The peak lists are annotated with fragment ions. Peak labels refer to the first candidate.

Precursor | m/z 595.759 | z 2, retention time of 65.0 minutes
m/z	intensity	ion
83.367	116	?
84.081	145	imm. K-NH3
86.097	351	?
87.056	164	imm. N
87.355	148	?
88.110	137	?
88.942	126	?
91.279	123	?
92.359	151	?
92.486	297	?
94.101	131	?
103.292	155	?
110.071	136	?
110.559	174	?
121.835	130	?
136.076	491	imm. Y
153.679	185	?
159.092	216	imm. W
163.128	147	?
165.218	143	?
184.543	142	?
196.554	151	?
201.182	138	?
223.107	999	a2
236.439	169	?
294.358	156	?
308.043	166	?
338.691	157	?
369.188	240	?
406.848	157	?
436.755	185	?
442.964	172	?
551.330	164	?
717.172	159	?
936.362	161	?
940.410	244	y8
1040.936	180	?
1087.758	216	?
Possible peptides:
#1 SYGSNFSWDK, 0.60
Observed mass: 1189.503 Da

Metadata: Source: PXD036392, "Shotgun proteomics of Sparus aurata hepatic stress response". Sampled organism(s): Sparus aurata. The protein sample was treated with trypsin for digestion. MS instrument: Q Exactive.